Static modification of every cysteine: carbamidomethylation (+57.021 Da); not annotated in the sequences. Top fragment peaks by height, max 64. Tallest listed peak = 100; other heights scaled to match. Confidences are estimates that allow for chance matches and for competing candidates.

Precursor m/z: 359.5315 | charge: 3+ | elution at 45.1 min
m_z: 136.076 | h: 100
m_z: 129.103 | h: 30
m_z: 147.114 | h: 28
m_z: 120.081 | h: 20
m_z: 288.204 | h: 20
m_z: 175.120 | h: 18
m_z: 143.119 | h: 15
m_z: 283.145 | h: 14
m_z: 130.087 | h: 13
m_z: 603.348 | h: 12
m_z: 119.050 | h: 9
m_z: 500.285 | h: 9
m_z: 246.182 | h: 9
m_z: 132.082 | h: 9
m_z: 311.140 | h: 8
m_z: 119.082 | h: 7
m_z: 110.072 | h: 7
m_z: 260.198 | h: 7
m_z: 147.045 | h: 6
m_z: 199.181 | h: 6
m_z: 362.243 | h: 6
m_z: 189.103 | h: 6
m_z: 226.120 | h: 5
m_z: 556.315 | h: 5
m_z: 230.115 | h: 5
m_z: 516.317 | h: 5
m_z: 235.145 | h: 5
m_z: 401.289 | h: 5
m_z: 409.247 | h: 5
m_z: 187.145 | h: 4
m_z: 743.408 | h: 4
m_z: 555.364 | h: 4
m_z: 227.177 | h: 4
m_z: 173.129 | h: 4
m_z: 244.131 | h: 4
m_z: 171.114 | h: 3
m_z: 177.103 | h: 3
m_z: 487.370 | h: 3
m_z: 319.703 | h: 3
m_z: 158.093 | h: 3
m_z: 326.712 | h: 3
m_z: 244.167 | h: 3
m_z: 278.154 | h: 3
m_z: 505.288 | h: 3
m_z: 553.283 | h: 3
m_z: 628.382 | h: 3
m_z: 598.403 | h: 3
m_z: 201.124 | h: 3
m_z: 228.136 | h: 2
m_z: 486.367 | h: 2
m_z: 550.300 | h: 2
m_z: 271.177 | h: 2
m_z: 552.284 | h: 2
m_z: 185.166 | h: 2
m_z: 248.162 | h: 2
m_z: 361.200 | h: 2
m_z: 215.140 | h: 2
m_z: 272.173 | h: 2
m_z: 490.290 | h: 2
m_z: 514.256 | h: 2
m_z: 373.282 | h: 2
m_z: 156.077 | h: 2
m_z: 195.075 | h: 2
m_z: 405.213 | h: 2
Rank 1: YGIDKPDLR
How sure: 0.99
Elemental formula: C48H77N13O15 | Theoretical neutral mass: 1075.5662 Da | Intensity explained: 33% | Source protein: Aspartate--tRNA ligase (CAALFM_C104030WA, A0A1D8PD81) | Residues: 355-363 | Stretches of unproven order: Y1-I3, P6-D7
Annotation:
175.120: y1+
288.204: y2+
500.285: y4+
628.382: y5+
743.408: y6+
158.093: y1-NH3+
271.177: y2-NH3+
136.076: Y immonium

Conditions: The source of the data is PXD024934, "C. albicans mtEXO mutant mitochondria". Source species: Candida albicans. Experimental condition: material: isolated mitochondria; extract: FASP trypsin digest. The proteins had been digested by trypsin. The measurements used LTQ Orbitrap Elite as the mass spectrometer and HCD for fragmentation.